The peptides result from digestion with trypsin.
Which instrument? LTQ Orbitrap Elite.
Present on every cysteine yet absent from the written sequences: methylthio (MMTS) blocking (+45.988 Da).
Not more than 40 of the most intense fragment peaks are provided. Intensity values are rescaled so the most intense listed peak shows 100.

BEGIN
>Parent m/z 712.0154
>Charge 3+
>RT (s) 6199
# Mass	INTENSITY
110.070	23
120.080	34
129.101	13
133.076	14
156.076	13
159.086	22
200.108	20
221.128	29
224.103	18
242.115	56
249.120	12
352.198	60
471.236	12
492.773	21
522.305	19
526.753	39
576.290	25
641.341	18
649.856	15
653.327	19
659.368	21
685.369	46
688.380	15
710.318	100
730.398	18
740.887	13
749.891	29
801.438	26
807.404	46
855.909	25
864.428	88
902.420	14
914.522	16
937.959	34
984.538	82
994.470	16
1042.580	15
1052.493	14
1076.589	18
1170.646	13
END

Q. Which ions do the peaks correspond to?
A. y3 +PHV = 352.20, y5 +GL = 522.31, y6 +H = 659.37, y7 +A = 730.40, y8 +A = 801.44, y9 +L = 914.52, y10 +Q = 1042.58, y11 +Q = 1170.65, y12^2 +Q = 649.86, y13^2 +A = 685.37, y14^2 +E = 749.89, y15^2 +D = 807.40, y16^2 +N = 864.43, y17^2 +F = 937.96, y12-NH3^2 = 641.34, y14-H2O^2 = 740.89, y16-NH3^2 = 855.91, b3-H2O = 242.12, imm. H = 110.07, imm. F = 120.08

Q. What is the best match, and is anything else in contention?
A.
1. GTTFNDEAQQQLAAHGLPHV (confidence 0.99)

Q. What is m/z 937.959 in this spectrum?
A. m/z 937.959 represents y17^2, namely the last 17 residues (FNDEAQQQLAAHGLPHV), charge 2+.

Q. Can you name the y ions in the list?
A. y3, y5, y6, y7, y8, y9, y10, y11, y12, y13, y14, y15, y16 and y17.